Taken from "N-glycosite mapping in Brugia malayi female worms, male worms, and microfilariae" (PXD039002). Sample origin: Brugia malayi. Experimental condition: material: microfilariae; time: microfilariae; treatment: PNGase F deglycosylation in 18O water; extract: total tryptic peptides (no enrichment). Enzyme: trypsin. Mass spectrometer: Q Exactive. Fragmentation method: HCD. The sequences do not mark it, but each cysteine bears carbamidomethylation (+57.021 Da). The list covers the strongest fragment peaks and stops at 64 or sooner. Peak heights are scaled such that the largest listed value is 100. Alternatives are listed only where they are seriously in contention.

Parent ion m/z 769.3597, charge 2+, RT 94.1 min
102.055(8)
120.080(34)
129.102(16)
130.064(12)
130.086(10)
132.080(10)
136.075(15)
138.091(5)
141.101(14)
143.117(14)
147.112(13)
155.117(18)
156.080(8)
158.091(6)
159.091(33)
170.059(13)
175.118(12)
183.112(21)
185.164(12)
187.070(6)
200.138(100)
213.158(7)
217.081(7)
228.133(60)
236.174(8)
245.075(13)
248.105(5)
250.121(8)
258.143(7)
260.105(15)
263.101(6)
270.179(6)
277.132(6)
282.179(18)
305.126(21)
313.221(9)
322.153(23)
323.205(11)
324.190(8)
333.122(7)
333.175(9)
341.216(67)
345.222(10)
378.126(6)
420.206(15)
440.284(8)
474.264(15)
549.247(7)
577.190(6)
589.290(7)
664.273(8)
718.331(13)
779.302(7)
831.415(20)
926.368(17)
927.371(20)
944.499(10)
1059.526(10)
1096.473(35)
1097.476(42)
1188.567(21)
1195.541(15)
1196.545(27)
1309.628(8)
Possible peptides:
1. WYEDLLEDEGIR: 99%
Chemical formula: C69H100N16O24
Theoretical neutral mass: 1536.7096 Da
Error: -3.1 ppm
Backbone bonds with an ion: 9 of 11
Neutral mass: 1536.705 Da
Fragment matches:
102.055 immonium E
136.075 immonium Y
158.091 y1-NH3
159.091 immonium W
175.118 y1
322.153 a2
345.222 y3
474.264 y4
589.290 y5
718.331 y6
831.415 y7
944.499 y8
1059.526 y9
1188.567 y10
Another precursor seems to contribute: NLLVGIFDDESGEK (2+), giving y1 147.112, b2 228.133, y3 333.175, b3 341.216, y4 420.206, b4 440.284, y5 549.247, y6 664.273, y7 779.302, y8 926.368, y10 1096.473, y11 1195.541